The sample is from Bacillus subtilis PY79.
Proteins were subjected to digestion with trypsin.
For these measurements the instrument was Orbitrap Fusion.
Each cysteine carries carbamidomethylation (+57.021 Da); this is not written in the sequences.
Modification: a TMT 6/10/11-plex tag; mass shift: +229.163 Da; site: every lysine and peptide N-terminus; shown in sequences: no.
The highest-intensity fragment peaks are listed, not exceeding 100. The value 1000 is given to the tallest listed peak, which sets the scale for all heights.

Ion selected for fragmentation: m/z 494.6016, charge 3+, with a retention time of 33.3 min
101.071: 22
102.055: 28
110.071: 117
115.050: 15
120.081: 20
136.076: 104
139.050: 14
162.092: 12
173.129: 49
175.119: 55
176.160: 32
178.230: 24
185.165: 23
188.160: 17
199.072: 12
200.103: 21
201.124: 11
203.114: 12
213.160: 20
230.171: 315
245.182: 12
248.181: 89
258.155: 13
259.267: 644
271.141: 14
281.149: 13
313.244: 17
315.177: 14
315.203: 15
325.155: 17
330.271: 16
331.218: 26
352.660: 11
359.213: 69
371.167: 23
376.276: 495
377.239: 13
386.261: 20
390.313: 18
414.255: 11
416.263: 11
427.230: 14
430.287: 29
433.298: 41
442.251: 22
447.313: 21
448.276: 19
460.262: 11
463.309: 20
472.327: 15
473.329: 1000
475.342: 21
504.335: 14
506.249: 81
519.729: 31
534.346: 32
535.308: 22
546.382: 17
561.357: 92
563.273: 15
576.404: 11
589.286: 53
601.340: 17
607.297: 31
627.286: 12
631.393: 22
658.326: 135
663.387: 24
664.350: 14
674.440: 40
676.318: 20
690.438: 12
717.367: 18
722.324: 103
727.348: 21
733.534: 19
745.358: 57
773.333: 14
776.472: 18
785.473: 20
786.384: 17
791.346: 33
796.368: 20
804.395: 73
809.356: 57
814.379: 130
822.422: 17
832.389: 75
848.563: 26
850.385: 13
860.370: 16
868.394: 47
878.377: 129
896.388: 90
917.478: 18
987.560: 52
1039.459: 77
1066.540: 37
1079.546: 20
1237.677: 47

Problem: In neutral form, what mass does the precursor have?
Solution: Neutral mass = 3 × (m/z − 1.00728) = 1480.783 Da.

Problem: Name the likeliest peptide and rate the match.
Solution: EM(+15.99)TDSSLPK
Probability: 0.99
Runners-up: none close

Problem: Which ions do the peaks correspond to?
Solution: 102.055 is immonium E, 230.171 is intact tag, 331.218 is a1, 359.213 is b1, 376.276 is y1, 442.251 is b2-CH4SO, 473.329 is y2, 506.249 is b2, 589.286 is b3-H2O, 607.297 is b3, 658.326 is b4-CH4SO, 722.324 is b4, 745.358 is b5-CH4SO, 791.346 is b5-H2O, 809.356 is b5, 832.389 is b6-CH4SO, 868.394 is a6, 878.377 is b6-H2O, 896.388 is b6